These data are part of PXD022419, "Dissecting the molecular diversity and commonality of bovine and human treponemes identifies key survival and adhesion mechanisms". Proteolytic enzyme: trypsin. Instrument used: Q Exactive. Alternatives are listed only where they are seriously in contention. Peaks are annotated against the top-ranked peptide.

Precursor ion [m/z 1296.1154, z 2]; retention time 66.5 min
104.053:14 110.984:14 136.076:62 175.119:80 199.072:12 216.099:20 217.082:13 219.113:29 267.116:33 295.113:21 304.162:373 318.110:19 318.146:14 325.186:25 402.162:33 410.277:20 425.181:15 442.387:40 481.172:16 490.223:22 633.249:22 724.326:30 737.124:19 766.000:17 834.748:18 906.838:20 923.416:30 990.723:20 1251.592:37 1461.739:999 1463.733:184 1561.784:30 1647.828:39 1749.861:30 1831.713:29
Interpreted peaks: {"175.119": "y1+ +R", "304.162": "y2+ +E", "490.223": "y4+ +AD", "724.326": "y6+ +AY", "923.416": "y8+ +AQ", "1251.592": "y12+", "1461.739": "y14+ +PL", "1647.828": "y16+ +SV", "295.113": "b2+ +YM", "481.172": "b4+ +AD", "402.162": "y3-NH3+", "267.116": "a2+", "199.072": "int. DT-H2O", "216.099": "int. TN", "217.082": "int. DT", "318.110": "int. MAD", "325.186": "int. PLGG", "104.053": "imm(M)", "136.076": "imm(Y)"}
Match: YMADTNFTSVPLGGLTAQAYADER
Match probability: 90%
Chemical formula: C113H171N29O39S | Theoretical neutral mass: 2590.2010 Da | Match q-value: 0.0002